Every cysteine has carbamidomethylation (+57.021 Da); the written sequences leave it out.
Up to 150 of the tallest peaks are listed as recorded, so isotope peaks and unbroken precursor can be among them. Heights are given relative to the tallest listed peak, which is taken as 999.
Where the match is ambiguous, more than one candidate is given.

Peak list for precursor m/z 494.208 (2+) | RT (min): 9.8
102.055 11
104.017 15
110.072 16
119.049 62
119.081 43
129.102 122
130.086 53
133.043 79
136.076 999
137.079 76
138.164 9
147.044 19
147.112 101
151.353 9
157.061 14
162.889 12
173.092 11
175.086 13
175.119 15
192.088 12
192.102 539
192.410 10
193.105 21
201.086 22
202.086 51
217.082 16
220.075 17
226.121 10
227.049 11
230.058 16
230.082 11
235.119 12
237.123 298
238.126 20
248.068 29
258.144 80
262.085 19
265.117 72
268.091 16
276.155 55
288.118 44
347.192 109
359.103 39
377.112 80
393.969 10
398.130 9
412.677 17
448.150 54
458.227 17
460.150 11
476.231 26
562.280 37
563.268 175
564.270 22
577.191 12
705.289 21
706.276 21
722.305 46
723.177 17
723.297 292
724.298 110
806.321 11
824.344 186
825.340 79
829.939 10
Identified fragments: {"147.112": "y1", "276.155": "y2", "347.192": "y3", "476.231": "y4", "563.268": "y5", "723.297": "y6", "824.344": "y7", "412.677": "y7(2+)", "265.117": "b2", "129.102": "y1-H2O", "130.086": "y1-NH3", "258.144": "y2-H2O", "458.227": "y4-H2O", "705.289": "y6-H2O", "706.276": "y6-NH3", "237.123": "a2", "173.092": "internal EA-CO", "201.086": "internal EA", "217.082": "internal SE", "220.075": "internal CS-CO", "230.058": "internal CS-H2O", "248.068": "internal CS", "262.085": "internal TC", "288.118": "internal SEA", "359.103": "internal CSE-H2O", "377.112": "internal CSE", "448.150": "internal CSEA", "102.055": "immonium E", "133.043": "immonium C(cam)", "136.076": "immonium Y", "137.079": "immonium Y+i", "238.126": "a2+i", "564.270": "y5+i", "724.298": "y6+i", "825.340": "y7+i"}
Best hit: YTCSEAQ[+0.9840]K (secure)
Chemical formula: C40H62N10O17S | Theoretical neutral mass: 986.4015 Da | Share of listed intensity explained: 76% | Backbone bonds with an ion: 7 of 7 | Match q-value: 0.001 | Organism: Homo sapiens | Precursor neutral mass: 986.401 Da | Order taken from the database: none

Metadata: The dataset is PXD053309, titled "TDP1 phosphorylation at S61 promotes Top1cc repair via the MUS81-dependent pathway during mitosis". The biological source of the sample is Homo sapiens. Digestion enzyme: trypsin. The measurements used Q Exactive as the mass spectrometer and HCD for fragmentation.